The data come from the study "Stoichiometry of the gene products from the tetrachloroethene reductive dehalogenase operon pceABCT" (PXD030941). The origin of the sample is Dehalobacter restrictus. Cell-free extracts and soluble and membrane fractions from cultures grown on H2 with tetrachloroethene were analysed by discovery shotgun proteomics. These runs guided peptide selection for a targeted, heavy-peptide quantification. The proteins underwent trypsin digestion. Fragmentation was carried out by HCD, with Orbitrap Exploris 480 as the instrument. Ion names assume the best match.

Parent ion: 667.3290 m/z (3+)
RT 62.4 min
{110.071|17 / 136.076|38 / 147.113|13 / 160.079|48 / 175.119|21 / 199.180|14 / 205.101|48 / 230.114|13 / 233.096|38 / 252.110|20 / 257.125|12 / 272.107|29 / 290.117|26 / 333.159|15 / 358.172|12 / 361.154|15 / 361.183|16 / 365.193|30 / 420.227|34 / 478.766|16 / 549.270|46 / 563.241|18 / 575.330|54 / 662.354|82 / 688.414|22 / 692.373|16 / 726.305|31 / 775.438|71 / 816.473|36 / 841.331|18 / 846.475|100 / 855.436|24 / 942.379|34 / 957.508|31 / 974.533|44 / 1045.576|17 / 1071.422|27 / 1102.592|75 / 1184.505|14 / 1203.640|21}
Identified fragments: 110.071 (imm(H)), 136.076 (imm(Y)), 175.119 (y1), 252.110 (b2), 361.183 (y3), 365.193 (b3), 563.241 (y5), 575.330 (b5), 688.414 (b6), 726.305 (y6), 816.473 (b7), 841.331 (y7), 942.379 (y8), 1071.422 (y9), 1184.505 (y10)
First choice: HNIPLLQIETDYSDADR
Conf.: 99%
Modifications: none
Chemical formula: C86H134N24O31
Calculated mass: 1998.9647 Da
Matched intensity: 32%
Backbone bonds with an ion: 12 of 16
Observed mass: 1998.965 Da
Termini: one end was not made by the enzyme